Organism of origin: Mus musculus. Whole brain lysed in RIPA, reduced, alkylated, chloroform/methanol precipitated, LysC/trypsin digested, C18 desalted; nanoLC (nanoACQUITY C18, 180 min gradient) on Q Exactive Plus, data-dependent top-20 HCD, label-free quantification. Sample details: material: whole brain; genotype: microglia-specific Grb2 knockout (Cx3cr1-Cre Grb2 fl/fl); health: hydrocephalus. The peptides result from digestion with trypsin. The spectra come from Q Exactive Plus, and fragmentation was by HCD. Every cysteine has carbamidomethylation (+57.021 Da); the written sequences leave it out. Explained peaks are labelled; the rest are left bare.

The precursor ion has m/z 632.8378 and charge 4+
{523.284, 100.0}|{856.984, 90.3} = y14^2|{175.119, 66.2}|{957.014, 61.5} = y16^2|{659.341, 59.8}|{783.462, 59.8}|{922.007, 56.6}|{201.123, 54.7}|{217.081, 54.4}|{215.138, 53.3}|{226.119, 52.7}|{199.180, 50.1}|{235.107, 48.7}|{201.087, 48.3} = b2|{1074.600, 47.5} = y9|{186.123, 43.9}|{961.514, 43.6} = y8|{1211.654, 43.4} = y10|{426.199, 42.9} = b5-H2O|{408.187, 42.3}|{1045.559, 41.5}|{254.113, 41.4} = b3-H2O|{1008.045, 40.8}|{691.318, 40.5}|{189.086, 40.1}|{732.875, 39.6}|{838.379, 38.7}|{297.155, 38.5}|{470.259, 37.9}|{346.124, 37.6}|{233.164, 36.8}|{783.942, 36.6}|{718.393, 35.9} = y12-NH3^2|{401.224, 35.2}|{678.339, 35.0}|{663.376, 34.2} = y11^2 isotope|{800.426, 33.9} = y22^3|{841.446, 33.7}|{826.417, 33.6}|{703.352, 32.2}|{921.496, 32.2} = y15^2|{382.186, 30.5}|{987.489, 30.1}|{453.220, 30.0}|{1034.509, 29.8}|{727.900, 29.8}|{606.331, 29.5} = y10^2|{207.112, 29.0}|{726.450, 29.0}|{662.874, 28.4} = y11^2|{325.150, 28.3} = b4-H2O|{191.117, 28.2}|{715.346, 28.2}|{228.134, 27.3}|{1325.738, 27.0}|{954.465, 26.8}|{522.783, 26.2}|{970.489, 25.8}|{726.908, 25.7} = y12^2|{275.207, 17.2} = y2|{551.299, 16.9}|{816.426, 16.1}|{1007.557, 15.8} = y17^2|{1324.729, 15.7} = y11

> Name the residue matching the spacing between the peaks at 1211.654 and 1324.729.
They sit 113.075 apart, and that matches leucine or isoleucine (L/I) (residue mass 113.084).

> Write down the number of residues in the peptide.
23 residues long.

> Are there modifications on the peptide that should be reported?
No, nothing to report.

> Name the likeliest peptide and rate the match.
EAAATATAEFLQLHLESVEELKK - almost certain

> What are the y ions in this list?
y2, y8, y9, y10, y11, y12, y14, y15, y16, y17 and y22.

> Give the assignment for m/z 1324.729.
That's y11 at m/z 1324.729, in other words the last 11 residues (LHLESVEELKK), charge 1+.